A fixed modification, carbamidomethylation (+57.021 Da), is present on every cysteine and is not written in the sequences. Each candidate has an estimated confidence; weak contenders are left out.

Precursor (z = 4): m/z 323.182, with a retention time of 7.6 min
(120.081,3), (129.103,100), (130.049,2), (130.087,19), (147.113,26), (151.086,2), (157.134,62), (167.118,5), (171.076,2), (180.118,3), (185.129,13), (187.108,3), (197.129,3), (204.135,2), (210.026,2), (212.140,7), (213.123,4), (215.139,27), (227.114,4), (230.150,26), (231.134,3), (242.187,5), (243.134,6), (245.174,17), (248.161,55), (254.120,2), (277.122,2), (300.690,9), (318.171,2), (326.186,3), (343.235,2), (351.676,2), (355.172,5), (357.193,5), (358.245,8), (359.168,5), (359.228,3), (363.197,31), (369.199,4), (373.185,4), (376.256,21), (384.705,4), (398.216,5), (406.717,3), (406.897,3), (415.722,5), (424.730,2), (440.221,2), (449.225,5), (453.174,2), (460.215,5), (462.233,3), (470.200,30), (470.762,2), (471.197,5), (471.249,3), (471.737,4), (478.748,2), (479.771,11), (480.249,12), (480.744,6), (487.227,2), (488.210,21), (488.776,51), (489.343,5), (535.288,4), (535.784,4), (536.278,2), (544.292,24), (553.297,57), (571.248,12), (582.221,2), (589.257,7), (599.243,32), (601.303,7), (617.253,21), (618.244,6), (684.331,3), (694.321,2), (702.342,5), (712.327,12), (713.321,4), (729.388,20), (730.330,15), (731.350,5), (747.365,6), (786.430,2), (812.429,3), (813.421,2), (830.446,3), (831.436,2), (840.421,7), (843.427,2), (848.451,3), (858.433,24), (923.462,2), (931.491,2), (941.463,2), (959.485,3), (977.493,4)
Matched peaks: 147.113 y_1, 248.161 y_2, 376.256 y_3, 489.343 y_4, 245.174 y_4^2+, 488.776 y_8^2+, 326.186 y_8^3+, 553.297 y_9^2+, 369.199 y_9^3+, 406.897 y_10^3+, 185.129 b_2, 129.103 y_1-18, 130.087 y_1-17, 230.150 y_2-18, 231.134 y_2-17, 358.245 y_3-18, 359.228 y_3-17, 180.118 y_3-17^2+, 300.690 y_5-18^2+, 479.771 y_8-18^2+, 544.292 y_9-18^2+, 167.118 b_2-18, 449.225 b_8-17^2+, 157.134 a_2, 215.139 int(LE-28), 242.187 int(LK), 243.134 int(LE), 343.235 int(LKT), 355.172 int(ESR-18), 359.168 int(SRD), 373.185 int(ESR), 488.210 int(ESRD)
Assignment: ALESRDELKTK
Confidence: confident
Other candidates: none found
Formula: C54H96N16O20 | Monoisotopic mass: 1288.6987 Da | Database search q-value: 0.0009 | Source protein: Nonsense-mediated mRNA decay factor SMG7 (Smg7, Q5RJH6)

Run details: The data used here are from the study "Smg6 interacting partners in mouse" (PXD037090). The sample was obtained from Mus musculus. The sample: material: testis lysate; treatment: immunoprecipitation with anti-SMG7. Cleavage enzyme: trypsin. Instrument = LTQ Orbitrap Elite; fragmentation = HCD.